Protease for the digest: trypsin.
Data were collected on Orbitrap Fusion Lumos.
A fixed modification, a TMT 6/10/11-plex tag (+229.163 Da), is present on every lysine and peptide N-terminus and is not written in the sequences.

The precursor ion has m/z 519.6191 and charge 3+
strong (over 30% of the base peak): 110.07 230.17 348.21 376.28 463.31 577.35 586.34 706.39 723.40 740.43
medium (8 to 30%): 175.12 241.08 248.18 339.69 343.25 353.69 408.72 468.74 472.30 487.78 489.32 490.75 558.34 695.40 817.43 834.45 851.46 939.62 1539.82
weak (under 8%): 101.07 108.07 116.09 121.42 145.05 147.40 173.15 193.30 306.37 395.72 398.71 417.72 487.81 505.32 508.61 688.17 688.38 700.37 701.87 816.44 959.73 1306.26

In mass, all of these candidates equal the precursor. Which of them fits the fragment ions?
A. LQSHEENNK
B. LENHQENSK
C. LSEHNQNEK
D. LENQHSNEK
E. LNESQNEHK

B, LENHQENSK. Matched b and y fragment ions: 5 for A, 11 for B, 3 for C, 7 for D and 3 for E.

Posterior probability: 99%
Peak annotations:
  586.34 b3
  706.39 y4
  723.40 b4
  110.07 imm H
  577.35 y3
  230.17 intact tag
  376.28 y1
  463.31 y2
  472.30 b2
  851.46 b5
  695.40 a4
  817.43 y5-NH3
  834.45 y5
  558.34 a3
  343.25 b1
  408.72 y5-H2O^2+
  353.69 b4-NH3^2+
  490.75 b6^2+
  688.38 y4-H2O
  417.72 b5-NH3^2+
  816.44 y5-H2O
  101.07 imm Q